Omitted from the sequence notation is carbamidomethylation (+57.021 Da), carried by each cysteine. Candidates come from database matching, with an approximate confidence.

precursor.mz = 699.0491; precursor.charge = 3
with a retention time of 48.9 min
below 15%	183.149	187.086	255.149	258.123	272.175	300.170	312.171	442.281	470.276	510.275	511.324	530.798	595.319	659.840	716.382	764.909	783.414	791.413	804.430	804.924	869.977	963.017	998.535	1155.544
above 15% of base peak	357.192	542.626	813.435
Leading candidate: VAWLPPIEELRPFSTPSR (prob. 99%)
Monoisotopic mass: 2094.1262 Da | Precursor mass error: -0.4 ppm | Explained intensity: 83% | Bond coverage: 9 of 17 | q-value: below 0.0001 | Protein: Putative VAMP-associated protein (CTHT_0063680, G0SEG6) | Species: Chaetomium thermophilum | Precursor neutral mass: 2094.125 Da | Residues whose order the peaks leave open: L10-R18
Assigned peaks: internal-AW at 258.123; internal-WL-CO at 272.175; internal-WL at 300.170; b3 at 357.192; a4 at 442.281; b4 at 470.276; y9++ at 530.798; y10++ at 595.319; y11++ at 659.840; y12++ at 716.382; y13++ at 764.909; y14-H2O++ at 804.430; y14-NH3++ at 804.924; y14++ at 813.435; y15++ at 869.977; y16++ at 963.017; y17++ at 998.535

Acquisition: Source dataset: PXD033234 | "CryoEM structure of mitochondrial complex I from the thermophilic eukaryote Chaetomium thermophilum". The sample was obtained from Thermochaetoides thermophila. The sample: material: purified mitochondrial complex I. Proteins were cut into peptides with trypsin. Instrument used: Orbitrap Fusion Lumos. Fragmentation used: HCD.